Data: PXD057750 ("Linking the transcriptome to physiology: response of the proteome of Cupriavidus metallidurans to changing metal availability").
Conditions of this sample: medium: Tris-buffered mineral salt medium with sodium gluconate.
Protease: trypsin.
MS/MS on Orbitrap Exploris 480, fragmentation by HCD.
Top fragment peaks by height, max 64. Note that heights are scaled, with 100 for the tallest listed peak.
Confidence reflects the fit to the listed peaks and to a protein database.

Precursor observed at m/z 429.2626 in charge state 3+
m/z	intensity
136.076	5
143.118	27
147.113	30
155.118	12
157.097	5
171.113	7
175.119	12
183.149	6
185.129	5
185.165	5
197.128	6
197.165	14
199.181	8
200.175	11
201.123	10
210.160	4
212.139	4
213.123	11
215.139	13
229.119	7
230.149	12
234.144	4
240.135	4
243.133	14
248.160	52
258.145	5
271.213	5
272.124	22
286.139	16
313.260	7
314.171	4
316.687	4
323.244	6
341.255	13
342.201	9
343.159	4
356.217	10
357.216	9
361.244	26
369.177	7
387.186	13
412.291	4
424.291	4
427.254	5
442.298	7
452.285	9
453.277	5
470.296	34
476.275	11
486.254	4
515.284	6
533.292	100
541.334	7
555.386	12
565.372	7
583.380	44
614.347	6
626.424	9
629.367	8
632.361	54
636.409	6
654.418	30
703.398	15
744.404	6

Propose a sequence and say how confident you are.
KVIELAVGDLTK - 0.99

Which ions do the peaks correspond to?
143.118 internal AV-CO; 147.113 y1; 157.097 internal VG; 171.113 internal AV; 185.129 internal LA; 197.128 internal LT-H2O; 200.175 a2; 201.123 internal DL-CO; 210.160 b2-H2O; 215.139 internal LT; 229.119 internal DL; 230.149 y2-H2O; 243.133 internal IE; 248.160 y2; 258.145 y5-H2O++; 272.124 internal VGD; 286.139 internal GDL; 313.260 a3; 314.171 internal ELA; 316.687 y6++; 323.244 b3-H2O; 341.255 b3; 342.201 internal VIE; 343.159 internal AVGD; 356.217 internal IEL; 361.244 y3; 387.186 internal GDLT; 427.254 internal IELA; 452.285 b4-H2O; 470.296 b4; 476.275 y4; 515.284 y5-H2O; 533.292 y5; 555.386 a5; 565.372 b5-H2O; 583.380 b5; 614.347 y6-H2O; 626.424 a6; 632.361 y6; 636.409 b6-H2O; 654.418 b6; 703.398 y7

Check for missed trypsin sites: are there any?
1 missed, following K1.

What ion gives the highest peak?
That's y5 at m/z 533.292, in other words the last 5 residues (GDLTK), charge 1+.